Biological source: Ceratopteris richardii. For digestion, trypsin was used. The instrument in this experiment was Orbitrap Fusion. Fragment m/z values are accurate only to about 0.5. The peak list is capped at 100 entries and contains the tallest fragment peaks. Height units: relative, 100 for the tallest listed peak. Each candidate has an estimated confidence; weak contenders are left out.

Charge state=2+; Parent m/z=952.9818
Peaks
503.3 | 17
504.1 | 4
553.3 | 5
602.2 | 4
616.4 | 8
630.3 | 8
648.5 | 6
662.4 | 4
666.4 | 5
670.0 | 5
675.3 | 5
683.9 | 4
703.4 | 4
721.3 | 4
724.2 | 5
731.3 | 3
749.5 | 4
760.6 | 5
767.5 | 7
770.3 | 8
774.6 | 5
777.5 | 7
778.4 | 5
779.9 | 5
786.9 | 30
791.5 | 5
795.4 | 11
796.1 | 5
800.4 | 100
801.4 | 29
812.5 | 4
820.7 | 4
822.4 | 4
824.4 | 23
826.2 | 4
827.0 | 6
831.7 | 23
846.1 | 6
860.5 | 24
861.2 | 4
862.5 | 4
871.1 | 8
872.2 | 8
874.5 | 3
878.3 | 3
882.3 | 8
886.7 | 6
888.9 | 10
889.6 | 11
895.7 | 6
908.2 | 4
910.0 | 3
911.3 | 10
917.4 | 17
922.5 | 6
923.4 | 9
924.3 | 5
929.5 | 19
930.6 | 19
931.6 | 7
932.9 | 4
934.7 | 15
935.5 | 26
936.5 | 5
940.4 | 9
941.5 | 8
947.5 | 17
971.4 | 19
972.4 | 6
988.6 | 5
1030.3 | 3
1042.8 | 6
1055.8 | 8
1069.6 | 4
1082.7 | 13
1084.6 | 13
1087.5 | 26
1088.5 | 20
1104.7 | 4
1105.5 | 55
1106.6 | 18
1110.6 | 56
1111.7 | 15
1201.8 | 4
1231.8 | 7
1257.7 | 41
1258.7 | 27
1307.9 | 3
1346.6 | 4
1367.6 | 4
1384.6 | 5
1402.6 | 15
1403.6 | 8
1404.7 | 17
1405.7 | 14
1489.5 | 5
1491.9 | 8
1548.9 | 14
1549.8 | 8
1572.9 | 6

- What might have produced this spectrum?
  {"DQIGSFFYFPSLSLQR": 0.99}

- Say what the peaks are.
  503.3 y4
616.4 y5
703.4 y6
800.4 y7
947.5 y8
1110.6 y9
1257.7 y10
1404.7 y11
1548.9 y13
831.7 y14++
795.4 b7
1105.5 b9
1402.6 b12
929.5 y8-H2O
630.3 b6-H2O
940.4 b8-H2O
1087.5 b9-H2O
1384.6 b12-H2O
504.1 y4 13C
801.4 y7 13C
1088.5 b9-H2O 13C
1106.6 b9 13C
1111.7 y9 13C
1258.7 y10 13C
1403.6 b12 13C
1405.7 y11 13C
1549.8 y13 13C

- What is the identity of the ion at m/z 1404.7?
  The ion y11 gives the peak at m/z 1404.7; it corresponds to the last 11 residues (FFYFPSLSLQR), charge 1+.

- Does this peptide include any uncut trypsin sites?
  There are none.

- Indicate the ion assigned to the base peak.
  The identity of the m/z 800.4 peak is y7: the last 7 residues (PSLSLQR), charge 1+.

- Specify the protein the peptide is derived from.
  Monocopper oxidase-like protein SKU5 (KP509_02G106600, A0A8T2VHH8), residues 115 to 130.